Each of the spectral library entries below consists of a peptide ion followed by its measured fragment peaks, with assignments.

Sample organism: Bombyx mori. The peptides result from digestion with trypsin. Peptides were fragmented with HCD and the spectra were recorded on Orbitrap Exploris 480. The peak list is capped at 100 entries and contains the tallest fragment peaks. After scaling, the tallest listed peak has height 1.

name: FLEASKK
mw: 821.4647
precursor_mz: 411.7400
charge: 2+
mz: [87.100, 101.072, 102.055, 104.053, 110.072, 112.088, 120.081, 120.092, 124.113, 129.102, 129.114, 130.087, 136.076, 143.119, 147.113, 155.118, 158.094, 161.092, 167.081, 169.115, 169.134, 171.077, 171.114, 172.116, 175.119, 187.144, 189.087, 192.015, 197.129, 198.125, 199.181, 204.134, 204.950, 207.114, 209.092, 210.026, 216.135, 217.137, 221.013, 226.119, 228.284, 231.974, 233.136, 233.165, 238.156, 239.139, 244.131, 245.076, 247.109, 251.150, 258.144, 261.160, 262.140, 266.150, 275.208, 275.976, 280.131, 280.166, 300.118, 302.116, 303.214, 310.177, 320.024, 321.971, 322.958, 340.970, 346.126, 353.701, 354.195, 362.237, 362.709, 371.715, 373.173, 382.980, 391.183, 394.241, 395.231, 400.234, 417.258, 433.156, 433.278, 471.116, 492.231, 526.216, 533.275, 544.310, 561.247, 562.321, 565.274, 570.297, 579.263, 595.259, 598.329, 602.290, 634.297, 675.401, 692.298, 708.346, 710.302, 723.289]
ab: [0.108, 0.044, 0.137, 0.211, 0.159, 0.095, 0.872, 0.041, 0.047, 0.858, 0.058, 0.259, 0.290, 0.040, 0.444, 0.512, 0.052, 0.040, 0.057, 0.039, 1.000, 0.101, 0.047, 0.050, 0.488, 0.051, 0.144, 0.042, 0.071, 0.059, 0.056, 0.044, 0.052, 0.039, 0.039, 0.056, 0.197, 0.942, 0.039, 0.084, 0.038, 0.047, 0.066, 0.469, 0.188, 0.046, 0.071, 0.038, 0.109, 0.045, 0.053, 0.105, 0.454, 0.263, 0.078, 0.042, 0.048, 0.303, 0.059, 0.058, 0.081, 0.058, 0.041, 0.081, 0.100, 0.042, 0.050, 0.038, 0.156, 0.052, 0.781, 0.075, 0.211, 0.085, 0.114, 0.104, 0.074, 0.084, 0.272, 0.088, 0.108, 0.046, 0.196, 0.059, 0.048, 0.109, 0.061, 0.418, 0.054, 0.046, 0.945, 0.059, 0.042, 0.102, 0.064, 0.187, 0.116, 0.055, 0.631, 0.077]
label: [null, null, "immonium E", null, null, null, "immonium F", null, null, "y1-18", null, "y1-17", null, null, "y1", null, null, null, null, null, null, null, null, null, null, null, null, null, null, null, null, null, null, null, null, null, null, null, null, null, null, null, null, "a2", null, null, null, null, null, null, null, "b2", null, null, "y2", null, null, null, null, null, null, null, null, null, null, null, null, null, null, "y3", null, null, null, null, null, null, null, null, null, null, "y4", null, null, null, null, "y5-18", null, "y5", null, null, null, null, null, null, null, "y6", null, null, null, null]
Assignment confidence: near certain

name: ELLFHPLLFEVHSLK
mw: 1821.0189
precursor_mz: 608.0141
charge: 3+
mz: [159.092, 166.062, 169.098, 170.060, 171.066, 175.088, 175.119, 183.150, 190.087, 197.129, 199.181, 211.144, 213.087, 215.139, 217.098, 223.072, 225.098, 225.124, 231.059, 233.164, 235.108, 240.098, 243.134, 249.124, 257.138, 262.140, 263.103, 267.150, 268.109, 277.119, 279.097, 285.135, 290.684, 307.214, 315.204, 318.128, 335.210, 341.181, 346.093, 347.229, 359.193, 369.123, 380.209, 398.222, 405.104, 408.160, 409.144, 410.173, 415.151, 426.179, 437.652, 451.169, 451.652, 466.276, 469.239, 479.174, 480.193, 484.288, 509.168, 513.185, 521.200, 521.697, 535.699, 539.215, 544.216, 545.275, 583.358, 591.228, 591.846, 594.343, 599.744, 600.236, 622.336, 651.373, 660.382, 676.312, 694.392, 712.398, 713.393, 719.389, 744.449, 760.259, 787.346, 804.491, 805.347, 832.474, 836.469, 859.473, 879.470, 880.468, 923.497, 932.472, 945.559, 952.427, 954.405, 972.558, 1085.646, 1088.400, 1164.682, 1182.692]
ab: [0.239, 0.054, 0.041, 0.301, 0.046, 0.095, 0.071, 0.116, 0.036, 0.195, 0.039, 0.096, 0.053, 0.425, 0.067, 0.037, 0.055, 0.049, 0.056, 0.046, 1.000, 0.120, 0.091, 0.111, 0.064, 0.091, 0.227, 0.036, 0.054, 0.233, 0.042, 0.224, 0.040, 0.059, 0.137, 0.039, 0.060, 0.054, 0.041, 0.109, 0.730, 0.042, 0.039, 0.159, 0.040, 0.082, 0.040, 0.038, 0.113, 0.037, 0.041, 0.035, 0.120, 0.045, 0.040, 0.055, 0.044, 0.150, 0.056, 0.037, 0.037, 0.117, 0.059, 0.036, 0.055, 0.152, 0.107, 0.047, 0.044, 0.078, 0.087, 0.079, 0.144, 0.053, 0.082, 0.128, 0.038, 0.125, 0.048, 0.037, 0.043, 0.036, 0.041, 0.043, 0.132, 0.189, 0.037, 0.159, 0.046, 0.078, 0.036, 0.036, 0.100, 0.177, 0.053, 0.089, 0.049, 0.037, 0.036, 0.249]
label: [null, null, null, null, null, null, null, null, null, null, null, null, null, "a2", null, null, null, "b2-18", null, null, null, null, "b2", null, null, null, null, null, null, null, null, null, null, null, null, null, null, null, null, "y3", null, null, null, "internal-LFH", null, null, null, null, null, null, null, null, null, "y4-18", null, null, null, "y4", null, null, null, null, null, null, null, null, "y5", null, "y10^2", null, null, null, "b5-18", "y11-18^2", "y11^2", null, "y6-18", "y6", null, "b6-18", null, null, null, null, null, "b7-18", null, "y7", null, null, null, null, "b8-18", null, null, "y8", "y9", null, "y10-18", "y10"]
Assignment confidence: near certain